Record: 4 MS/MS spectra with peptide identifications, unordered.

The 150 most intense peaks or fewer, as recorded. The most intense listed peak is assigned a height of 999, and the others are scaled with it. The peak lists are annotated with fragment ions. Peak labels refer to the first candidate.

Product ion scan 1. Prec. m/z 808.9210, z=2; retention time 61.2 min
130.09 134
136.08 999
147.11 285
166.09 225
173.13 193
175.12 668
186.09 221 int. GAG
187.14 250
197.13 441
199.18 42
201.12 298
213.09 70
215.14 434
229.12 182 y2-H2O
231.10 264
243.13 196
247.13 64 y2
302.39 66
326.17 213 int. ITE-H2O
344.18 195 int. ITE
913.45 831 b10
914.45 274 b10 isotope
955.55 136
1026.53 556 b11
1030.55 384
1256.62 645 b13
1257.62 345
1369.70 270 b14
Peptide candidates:
1. EGGRTVGAGQITELID isolated at M+1 0.90
Calculated mass: 1614.8213 Da | Share of listed intensity explained: 39% | Order not shown by the fragments: E1-Q10, T12-E13, I15-D16

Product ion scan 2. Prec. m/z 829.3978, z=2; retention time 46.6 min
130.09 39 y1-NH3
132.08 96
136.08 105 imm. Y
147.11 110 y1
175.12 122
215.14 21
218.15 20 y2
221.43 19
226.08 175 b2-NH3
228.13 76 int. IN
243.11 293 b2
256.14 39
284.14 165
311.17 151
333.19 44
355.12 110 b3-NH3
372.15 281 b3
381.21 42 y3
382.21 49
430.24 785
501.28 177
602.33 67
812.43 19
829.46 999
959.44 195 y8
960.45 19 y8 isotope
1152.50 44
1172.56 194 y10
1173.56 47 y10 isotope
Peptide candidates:
1. NQEINVYNTAEYAK isolated at M+1 0.99
Calculated mass: 1655.7791 Da | Share of listed intensity explained: 38% | Order not shown by the fragments: N1-Q2, N5-V6, Y7-E11

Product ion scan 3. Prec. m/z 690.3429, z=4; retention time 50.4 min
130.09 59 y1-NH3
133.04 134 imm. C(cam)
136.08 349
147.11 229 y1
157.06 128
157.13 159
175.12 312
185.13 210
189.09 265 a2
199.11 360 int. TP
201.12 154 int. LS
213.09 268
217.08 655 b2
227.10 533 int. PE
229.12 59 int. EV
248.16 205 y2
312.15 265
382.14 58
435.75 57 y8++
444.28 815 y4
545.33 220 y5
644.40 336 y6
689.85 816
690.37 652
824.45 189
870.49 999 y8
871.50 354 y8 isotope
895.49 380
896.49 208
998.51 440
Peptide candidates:
1. SEVEELSKRPVSC[Carbamidomethyl]PEC[Carbamidomethyl]PEVTPVTK isolated at M+1 0.90
Calculated mass: 2756.3361 Da | Share of listed intensity explained: 55% | Order not shown by the fragments: S1-E2, V3-C16, P17-E18, P21-V22

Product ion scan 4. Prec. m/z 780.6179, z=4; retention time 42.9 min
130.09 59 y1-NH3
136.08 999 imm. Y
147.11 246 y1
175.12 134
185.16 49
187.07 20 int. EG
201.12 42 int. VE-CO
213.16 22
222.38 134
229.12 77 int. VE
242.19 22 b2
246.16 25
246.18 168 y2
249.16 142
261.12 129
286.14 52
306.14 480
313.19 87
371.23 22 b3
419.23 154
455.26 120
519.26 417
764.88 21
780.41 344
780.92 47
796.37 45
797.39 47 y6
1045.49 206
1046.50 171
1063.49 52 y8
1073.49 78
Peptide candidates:
1. IKEGLTETTYRDAGM[Oxidation]SAQSHEYC[Carbamidomethyl]VEVK isolated at M+1 0.90
Calculated mass: 3117.4383 Da | Share of listed intensity explained: 38% | Order not shown by the fragments: I1-K2, G4-S19, H20-E21, Y22-E25

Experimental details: Digest: trypsin. The mass spectrometer was Q Exactive.